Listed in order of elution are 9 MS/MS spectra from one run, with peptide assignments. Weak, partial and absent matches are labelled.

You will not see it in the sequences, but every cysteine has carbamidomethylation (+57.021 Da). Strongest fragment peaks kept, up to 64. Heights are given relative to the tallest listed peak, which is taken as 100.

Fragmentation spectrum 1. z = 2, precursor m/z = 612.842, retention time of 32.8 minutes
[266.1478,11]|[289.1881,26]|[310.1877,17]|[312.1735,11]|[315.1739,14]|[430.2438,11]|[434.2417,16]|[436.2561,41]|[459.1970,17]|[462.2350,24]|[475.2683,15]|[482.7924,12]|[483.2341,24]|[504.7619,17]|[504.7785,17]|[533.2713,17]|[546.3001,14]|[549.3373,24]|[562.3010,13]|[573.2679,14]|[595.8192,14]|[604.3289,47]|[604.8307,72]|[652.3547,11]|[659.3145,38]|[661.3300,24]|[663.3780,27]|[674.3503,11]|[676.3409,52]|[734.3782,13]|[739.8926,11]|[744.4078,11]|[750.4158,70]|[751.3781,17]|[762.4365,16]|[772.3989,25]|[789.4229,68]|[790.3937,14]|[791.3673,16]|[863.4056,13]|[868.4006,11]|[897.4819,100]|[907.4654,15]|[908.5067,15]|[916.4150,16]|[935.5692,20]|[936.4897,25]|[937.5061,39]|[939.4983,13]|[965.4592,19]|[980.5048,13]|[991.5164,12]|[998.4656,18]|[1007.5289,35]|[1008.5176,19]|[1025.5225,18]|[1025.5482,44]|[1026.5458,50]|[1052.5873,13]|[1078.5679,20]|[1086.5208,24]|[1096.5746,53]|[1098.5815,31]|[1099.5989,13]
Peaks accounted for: 289.19 = y(3) | 436.26 = y(4) | 549.34 = y(5) | 663.38 = y(6) | 750.42 = y(7) | 897.48 = y(8) | 1025.55 = y(9) | 1096.57 = y(10) | 475.27 = b(4) | 562.30 = b(5) | 676.34 = b(6) | 789.42 = b(7) | 936.49 = b(8) | 1007.53 = b(9) | 1078.57 = b(10) | 1008.52 = y(9)-NH3 | 504.76 = y(9)-NH3^2 | 310.19 = b(3)-H2O | 659.31 = b(6)-NH3 | 772.40 = b(7)-NH3 | 604.33 = precursor-NH3^2 | 462.24 = internal FSNI | 1026.55 = y(9) isotope
Shortlist:
1. KAQFSNIFAAK [99%]
Formula: C57H89N15O15
Backbone bonds with an ion: 10 of 10

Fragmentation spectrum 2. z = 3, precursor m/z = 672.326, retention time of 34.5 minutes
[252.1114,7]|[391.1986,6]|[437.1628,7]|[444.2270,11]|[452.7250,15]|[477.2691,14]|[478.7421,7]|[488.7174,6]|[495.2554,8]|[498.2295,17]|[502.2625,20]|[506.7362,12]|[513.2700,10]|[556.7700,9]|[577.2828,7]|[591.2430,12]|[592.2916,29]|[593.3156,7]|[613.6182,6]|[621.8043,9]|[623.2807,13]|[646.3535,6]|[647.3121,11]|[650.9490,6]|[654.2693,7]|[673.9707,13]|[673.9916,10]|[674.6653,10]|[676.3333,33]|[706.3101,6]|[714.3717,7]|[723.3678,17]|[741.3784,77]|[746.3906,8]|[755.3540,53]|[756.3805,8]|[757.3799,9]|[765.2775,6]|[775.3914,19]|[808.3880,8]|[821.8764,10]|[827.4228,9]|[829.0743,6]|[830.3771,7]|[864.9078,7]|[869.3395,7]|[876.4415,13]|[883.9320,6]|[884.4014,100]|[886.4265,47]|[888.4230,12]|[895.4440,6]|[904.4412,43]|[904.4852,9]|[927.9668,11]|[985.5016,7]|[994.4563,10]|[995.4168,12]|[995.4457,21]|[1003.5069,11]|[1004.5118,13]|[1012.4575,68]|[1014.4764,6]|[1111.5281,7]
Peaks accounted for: 477.27 = y(5) | 592.29 = y(6) | 755.35 = y(7) | 884.40 = y(8) | 1012.46 = y(9) | 506.74 = y(9)^2 | 1111.53 = y(10) | 741.38 = b(7) | 904.44 = b(8) | 452.73 = b(8)^2 | 1003.51 = b(9) | 502.26 = b(9)^2 | 994.46 = y(9)-H2O | 995.45 = y(9)-NH3 | 723.37 = b(7)-H2O | 886.43 = b(8)-H2O | 985.50 = b(9)-H2O | 621.80 = b(11)-H2O^2 | 876.44 = a(8) | 391.20 = internal YVQ | 1004.51 = b(9) isotope
Shortlist:
1. EIKPSADYVQEYDGTTAK [90%]
Formula: C88H135N21O33
Backbone bonds with an ion: 7 of 17

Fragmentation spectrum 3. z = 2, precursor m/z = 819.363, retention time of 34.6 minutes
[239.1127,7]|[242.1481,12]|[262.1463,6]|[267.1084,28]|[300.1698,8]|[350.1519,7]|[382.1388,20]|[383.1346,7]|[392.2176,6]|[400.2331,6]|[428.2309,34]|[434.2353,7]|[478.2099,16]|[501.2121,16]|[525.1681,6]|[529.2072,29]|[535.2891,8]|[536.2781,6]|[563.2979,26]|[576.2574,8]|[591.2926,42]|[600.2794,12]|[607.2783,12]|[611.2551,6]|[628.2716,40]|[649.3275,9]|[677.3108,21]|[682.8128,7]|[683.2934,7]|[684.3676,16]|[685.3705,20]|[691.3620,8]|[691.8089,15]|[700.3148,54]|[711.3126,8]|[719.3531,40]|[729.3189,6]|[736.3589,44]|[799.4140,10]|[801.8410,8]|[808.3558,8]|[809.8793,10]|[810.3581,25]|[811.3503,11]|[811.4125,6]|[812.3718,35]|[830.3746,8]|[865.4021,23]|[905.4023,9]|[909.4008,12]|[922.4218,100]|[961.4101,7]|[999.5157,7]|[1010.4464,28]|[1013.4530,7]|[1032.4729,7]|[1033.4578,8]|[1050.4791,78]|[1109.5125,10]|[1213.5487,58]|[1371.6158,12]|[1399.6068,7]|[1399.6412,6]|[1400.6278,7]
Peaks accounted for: 576.26 = y(5) | 677.31 = y(6) | 808.36 = y(7) | 909.40 = y(8) | 1010.45 = y(9) | 1109.51 = y(10) | 1371.62 = y(12) | 267.11 = b(2) | 382.14 = b(3) | 529.21 = b(4) | 628.27 = b(5) | 729.32 = b(6) | 830.37 = b(7) | 961.41 = b(8) | 711.31 = b(6)-H2O | 812.37 = b(7)-H2O | 239.11 = a(2) | 501.21 = a(4) | 600.28 = a(5) | 810.36 = precursor-H2O^2
Shortlist:
1. HEDFVTTMTANEDK [99%]
Formula: C68H104N18O27S
Backbone bonds with an ion: 8 of 13

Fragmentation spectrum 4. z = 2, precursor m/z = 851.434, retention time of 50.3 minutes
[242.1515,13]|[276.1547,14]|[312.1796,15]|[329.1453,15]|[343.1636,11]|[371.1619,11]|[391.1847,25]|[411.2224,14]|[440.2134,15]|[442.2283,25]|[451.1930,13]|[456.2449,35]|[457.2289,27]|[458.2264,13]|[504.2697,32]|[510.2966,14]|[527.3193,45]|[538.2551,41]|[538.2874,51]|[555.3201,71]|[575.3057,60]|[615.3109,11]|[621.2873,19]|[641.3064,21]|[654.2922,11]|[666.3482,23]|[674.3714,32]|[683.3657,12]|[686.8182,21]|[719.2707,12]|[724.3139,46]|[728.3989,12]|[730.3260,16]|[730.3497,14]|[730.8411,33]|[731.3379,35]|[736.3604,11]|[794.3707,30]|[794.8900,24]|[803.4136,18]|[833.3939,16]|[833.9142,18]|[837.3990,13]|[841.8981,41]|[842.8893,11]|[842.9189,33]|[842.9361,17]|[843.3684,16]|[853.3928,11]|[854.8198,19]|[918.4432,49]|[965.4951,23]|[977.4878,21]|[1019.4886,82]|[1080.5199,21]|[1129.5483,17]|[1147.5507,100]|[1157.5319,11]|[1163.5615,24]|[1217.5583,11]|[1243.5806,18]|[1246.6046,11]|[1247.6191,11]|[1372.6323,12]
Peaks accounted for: 276.15 = y(2) | 391.18 = y(3) | 504.27 = y(4) | 575.31 = y(5) | 674.37 = y(6) | 803.41 = y(7) | 918.44 = y(8) | 1019.49 = y(9) | 1147.55 = y(10) | 1246.60 = y(11) | 794.89 = y(14)^2 | 456.24 = b(4) | 555.32 = b(5) | 683.37 = b(6) | 1129.55 = y(10)-H2O | 538.29 = b(5)-NH3 | 666.35 = b(6)-NH3 | 527.32 = a(5) | 842.92 = precursor-NH3^2 | 329.15 = internal DNV | 343.16 = internal IDN | 442.23 = internal IDNV
Shortlist:
1. LIDNVQTDEVALDEK [99%]
Formula: C72H120N18O29
Backbone bonds with an ion: 11 of 14

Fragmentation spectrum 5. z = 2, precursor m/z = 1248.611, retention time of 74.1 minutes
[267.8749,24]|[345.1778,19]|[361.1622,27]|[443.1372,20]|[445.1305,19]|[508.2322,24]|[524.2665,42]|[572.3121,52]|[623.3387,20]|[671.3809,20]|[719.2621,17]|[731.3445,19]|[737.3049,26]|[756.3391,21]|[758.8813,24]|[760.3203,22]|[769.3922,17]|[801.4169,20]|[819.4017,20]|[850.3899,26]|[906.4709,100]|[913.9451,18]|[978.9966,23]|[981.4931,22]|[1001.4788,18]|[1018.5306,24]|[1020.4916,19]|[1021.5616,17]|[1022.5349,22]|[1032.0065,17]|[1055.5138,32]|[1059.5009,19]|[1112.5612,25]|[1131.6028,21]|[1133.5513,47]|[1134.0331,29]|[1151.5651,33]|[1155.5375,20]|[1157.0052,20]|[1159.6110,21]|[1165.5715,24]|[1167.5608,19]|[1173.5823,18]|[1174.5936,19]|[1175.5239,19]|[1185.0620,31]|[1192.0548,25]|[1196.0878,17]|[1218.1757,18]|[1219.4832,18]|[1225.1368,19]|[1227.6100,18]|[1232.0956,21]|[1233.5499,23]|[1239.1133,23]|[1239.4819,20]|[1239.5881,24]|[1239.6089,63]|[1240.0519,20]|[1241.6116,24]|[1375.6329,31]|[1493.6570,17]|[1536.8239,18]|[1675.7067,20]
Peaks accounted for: 623.34 = y(5) | 906.47 = y(7) | 572.31 = b(5) | 671.38 = b(6) | 1021.56 = b(9) | 345.18 = y(3)-H2O | 1155.54 = y(9)-NH3 | 1134.03 = y(19)-NH3^2 | 1239.61 = precursor-H2O^2
Shortlist:
1. LVMDLVVNHTSDEHPWFIESK [90%]
Formula: C113H170N28O34S
Backbone bonds with an ion: 5 of 20

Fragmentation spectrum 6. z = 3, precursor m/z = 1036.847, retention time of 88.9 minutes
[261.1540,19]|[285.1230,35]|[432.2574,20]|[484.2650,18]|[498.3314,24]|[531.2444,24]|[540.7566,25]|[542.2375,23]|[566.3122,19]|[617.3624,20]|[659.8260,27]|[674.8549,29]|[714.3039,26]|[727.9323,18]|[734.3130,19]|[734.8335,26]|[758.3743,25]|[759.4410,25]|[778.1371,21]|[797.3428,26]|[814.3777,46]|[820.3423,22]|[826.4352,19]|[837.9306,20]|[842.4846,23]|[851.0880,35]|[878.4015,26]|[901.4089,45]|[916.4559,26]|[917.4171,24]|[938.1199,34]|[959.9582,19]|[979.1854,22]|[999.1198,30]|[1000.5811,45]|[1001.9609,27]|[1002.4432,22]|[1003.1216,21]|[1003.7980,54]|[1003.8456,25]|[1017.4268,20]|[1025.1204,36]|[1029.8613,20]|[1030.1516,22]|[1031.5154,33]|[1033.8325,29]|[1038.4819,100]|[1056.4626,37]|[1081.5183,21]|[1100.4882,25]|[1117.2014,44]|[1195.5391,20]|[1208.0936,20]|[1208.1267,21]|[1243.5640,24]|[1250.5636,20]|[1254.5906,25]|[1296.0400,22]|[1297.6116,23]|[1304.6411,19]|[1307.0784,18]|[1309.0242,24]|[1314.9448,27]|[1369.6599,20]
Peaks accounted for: 261.15 = y(2) | 759.44 = y(6) | 1000.58 = y(8)
Shortlist:
1. LWEEHWDDDVTETPLIEQLKQELNK [60%]

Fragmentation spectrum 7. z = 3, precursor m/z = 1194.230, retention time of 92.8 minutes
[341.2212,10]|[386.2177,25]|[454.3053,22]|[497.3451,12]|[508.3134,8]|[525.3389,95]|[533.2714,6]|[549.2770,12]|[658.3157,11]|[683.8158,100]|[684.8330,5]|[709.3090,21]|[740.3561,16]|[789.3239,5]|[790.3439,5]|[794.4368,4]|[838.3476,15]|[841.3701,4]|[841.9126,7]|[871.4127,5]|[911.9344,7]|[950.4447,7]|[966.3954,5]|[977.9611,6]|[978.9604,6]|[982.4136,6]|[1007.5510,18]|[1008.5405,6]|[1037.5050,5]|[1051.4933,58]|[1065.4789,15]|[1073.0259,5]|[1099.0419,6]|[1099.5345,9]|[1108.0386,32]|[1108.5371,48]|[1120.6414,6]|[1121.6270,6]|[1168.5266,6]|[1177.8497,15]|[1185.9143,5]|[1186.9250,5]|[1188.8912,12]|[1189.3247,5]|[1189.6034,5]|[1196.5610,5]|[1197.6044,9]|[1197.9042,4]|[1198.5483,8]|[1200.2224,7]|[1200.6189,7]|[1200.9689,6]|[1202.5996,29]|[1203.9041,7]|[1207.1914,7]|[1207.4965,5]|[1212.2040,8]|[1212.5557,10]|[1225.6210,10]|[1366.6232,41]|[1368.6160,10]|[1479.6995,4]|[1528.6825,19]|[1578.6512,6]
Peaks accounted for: 386.22 = y(3) | 549.28 = y(4) | 709.31 = y(5) | 838.35 = y(6) | 1065.48 = y(8) | 1212.56 = y(9) | 1366.62 = y(11) | 683.82 = y(11)^2 | 1479.70 = y(12) | 740.36 = y(12)^2 | 658.32 = internal PGFNLE
Shortlist:
1. IIQLTPNGGVIEDGCTTANFLPGFNLECYPNR [90%]
Formula: C157H242N42O50S2
Backbone bonds with an ion: 8 of 31

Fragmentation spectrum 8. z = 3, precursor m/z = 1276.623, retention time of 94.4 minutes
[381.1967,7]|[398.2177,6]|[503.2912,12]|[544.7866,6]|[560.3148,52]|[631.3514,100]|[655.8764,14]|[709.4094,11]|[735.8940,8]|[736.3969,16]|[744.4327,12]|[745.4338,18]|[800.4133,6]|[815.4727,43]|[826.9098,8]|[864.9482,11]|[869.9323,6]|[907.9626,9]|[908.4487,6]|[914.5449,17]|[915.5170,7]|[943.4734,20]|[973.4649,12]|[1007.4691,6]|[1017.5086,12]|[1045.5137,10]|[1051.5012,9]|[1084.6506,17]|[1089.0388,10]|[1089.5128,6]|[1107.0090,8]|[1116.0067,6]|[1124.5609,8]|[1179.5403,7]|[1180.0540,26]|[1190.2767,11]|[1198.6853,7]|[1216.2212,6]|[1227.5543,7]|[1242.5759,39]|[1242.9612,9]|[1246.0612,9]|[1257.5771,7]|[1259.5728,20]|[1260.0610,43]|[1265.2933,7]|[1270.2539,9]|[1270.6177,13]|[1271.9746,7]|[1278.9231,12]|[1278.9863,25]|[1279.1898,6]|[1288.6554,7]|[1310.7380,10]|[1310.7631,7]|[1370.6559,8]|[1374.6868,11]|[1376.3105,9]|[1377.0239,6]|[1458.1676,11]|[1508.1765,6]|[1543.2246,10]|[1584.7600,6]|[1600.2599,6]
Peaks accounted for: 503.29 = y(4) | 560.31 = y(5) | 631.35 = y(6) | 744.43 = y(7) | 815.47 = y(8) | 914.54 = y(9) | 1084.65 = y(11) | 1310.74 = y(13) | 655.88 = y(13)^2 | 735.89 = y(14)^2 | 907.96 = y(17)^2 | 943.47 = y(18)^2 | 1045.51 = y(20)^2 | 1089.04 = y(21)^2 | 1124.56 = y(22)^2 | 1270.62 = y(24)^2 | 1370.66 = y(26)^2 | 398.22 = b(3) | 709.41 = b(6) | 1288.66 = b(11) | 869.93 = b(15)^2 | 1007.47 = b(18)^2 | 1179.54 = b(21)^2 | 1259.57 = b(22)^2 | 1508.18 = y(28)-NH3^2
Shortlist:
1. FHLTPLSYESLEYASGFASEQCPEGIVAIAGNTLR [99%]
Formula: C171H259N43O55S
Backbone bonds with an ion: 18 of 34

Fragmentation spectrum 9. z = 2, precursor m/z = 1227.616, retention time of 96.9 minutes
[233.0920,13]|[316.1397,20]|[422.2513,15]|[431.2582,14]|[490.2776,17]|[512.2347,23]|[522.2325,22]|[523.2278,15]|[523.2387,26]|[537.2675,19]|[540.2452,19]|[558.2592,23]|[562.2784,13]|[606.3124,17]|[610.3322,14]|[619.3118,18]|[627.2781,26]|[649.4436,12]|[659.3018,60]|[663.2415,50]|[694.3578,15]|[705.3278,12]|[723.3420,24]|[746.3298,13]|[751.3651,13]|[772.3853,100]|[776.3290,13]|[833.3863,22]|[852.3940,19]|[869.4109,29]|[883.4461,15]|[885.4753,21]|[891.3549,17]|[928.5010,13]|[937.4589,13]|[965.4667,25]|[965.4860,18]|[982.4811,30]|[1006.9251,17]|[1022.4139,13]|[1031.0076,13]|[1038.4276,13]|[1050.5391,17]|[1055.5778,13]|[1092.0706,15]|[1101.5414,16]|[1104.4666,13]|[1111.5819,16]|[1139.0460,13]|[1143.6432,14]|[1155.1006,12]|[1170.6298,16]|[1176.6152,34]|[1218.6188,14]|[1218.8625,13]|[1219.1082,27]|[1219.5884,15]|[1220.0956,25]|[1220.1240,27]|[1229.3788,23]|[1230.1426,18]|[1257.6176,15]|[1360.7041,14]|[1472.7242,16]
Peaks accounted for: 537.27 = y(4) | 751.37 = y(6) | 965.49 = y(8) | 1111.58 = y(18)^2 | 233.09 = b(2) | 663.24 = b(5) | 776.33 = b(6) | 891.35 = b(7) | 1038.43 = b(8) | 619.31 = y(5)-NH3 | 1472.72 = b(12)-NH3 | 1218.62 = precursor-H2O^2 | 1219.11 = precursor-NH3^2
Shortlist:
1. TMDWELDFLKPLTIDVDFQK [90%]
Formula: C114H172N24O34S
Backbone bonds with an ion: 8 of 19

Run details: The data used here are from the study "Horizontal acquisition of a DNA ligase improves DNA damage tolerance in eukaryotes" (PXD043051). The sample comes from Adineta vaga. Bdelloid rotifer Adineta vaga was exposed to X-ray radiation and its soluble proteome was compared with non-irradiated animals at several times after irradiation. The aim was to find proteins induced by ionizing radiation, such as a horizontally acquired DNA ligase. The sample: material: whole animal soluble protein extract. The protease here was trypsin. Mass spectrometer: timsTOF Pro.